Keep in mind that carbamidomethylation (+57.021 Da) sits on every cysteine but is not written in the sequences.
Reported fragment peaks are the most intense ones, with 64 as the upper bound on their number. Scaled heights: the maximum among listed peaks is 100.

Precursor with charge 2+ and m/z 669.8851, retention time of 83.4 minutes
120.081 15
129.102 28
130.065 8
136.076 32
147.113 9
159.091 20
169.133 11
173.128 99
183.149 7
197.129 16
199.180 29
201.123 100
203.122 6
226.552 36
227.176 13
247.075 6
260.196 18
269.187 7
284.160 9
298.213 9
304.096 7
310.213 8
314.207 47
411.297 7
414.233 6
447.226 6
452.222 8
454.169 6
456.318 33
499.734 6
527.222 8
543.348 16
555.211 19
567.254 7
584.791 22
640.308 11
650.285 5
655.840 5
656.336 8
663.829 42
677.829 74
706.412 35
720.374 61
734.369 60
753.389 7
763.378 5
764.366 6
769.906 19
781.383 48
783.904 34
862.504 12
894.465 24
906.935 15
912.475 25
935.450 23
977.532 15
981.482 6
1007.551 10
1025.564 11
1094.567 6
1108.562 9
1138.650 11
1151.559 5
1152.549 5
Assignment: SILITDSNHIIL (medium)
Observed mass: 1337.756 Da
Annotated peaks: 912.475 y8+ | 1025.564 y9+ | 1138.650 y10+ | 201.123 b2+ | 314.207 b3+ | 981.482 b9+ | 1094.567 b10+ | 227.176 y2-H2O+ | 894.465 y8-H2O+ | 1007.551 y9-H2O+ | 173.128 a2+ | 452.222 internal SNHI | 454.169 internal DSNH

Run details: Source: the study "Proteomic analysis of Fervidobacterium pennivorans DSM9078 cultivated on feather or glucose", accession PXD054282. The analysed material came from Fervidobacterium pennivorans DSM 9078. Sample details: strain: DSM 9078; genome: CP003260. The proteins had been digested by trypsin. The mass spectrometer was Orbitrap Exploris 480.